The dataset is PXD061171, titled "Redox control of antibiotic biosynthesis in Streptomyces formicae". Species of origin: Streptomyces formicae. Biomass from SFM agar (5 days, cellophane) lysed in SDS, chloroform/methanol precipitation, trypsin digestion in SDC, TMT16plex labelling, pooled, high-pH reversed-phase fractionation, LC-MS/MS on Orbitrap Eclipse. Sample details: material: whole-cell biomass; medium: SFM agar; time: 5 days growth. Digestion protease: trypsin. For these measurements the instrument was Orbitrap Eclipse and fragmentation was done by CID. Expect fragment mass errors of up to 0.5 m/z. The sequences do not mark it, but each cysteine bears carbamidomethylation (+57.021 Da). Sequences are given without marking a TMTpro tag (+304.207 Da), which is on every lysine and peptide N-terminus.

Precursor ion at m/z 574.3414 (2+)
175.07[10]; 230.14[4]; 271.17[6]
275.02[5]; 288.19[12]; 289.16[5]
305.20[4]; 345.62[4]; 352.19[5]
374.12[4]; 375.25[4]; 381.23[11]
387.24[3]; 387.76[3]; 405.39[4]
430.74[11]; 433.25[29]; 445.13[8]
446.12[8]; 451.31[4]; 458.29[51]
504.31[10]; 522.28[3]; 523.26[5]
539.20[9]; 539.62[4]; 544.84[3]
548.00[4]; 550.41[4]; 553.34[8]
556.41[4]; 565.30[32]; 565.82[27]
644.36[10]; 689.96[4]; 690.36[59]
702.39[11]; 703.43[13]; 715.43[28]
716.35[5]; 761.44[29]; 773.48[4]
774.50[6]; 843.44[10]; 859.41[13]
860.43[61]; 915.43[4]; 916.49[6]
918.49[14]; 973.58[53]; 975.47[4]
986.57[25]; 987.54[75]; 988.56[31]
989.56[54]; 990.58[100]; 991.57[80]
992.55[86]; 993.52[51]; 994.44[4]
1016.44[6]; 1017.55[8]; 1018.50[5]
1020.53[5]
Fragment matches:
m/z 175.07: y1
m/z 288.19: y2
m/z 387.24: y3
m/z 458.29: y4
m/z 644.36: y6
m/z 715.43: y7
m/z 433.25: b1
m/z 504.31: b2
m/z 690.36: b4
m/z 761.44: b5
m/z 860.43: b6
m/z 973.58: b7
m/z 271.17: y2-NH3
m/z 843.44: b6-NH3
m/z 405.39: a1
m/z 565.30: precursor-H2O(2+)
m/z 716.35: y7+i
Rank 1: QAGEAVLR (confident, 99%)
PTMs: only the fixed ones | Elemental formula: C43[13C]7H87N13[15N]2O15 | Precursor mass error: +0.1 ppm | Bonds covered: 6 of 7 | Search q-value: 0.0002 | Taxon: Streptomyces formicae | Observed mass: 1146.668 Da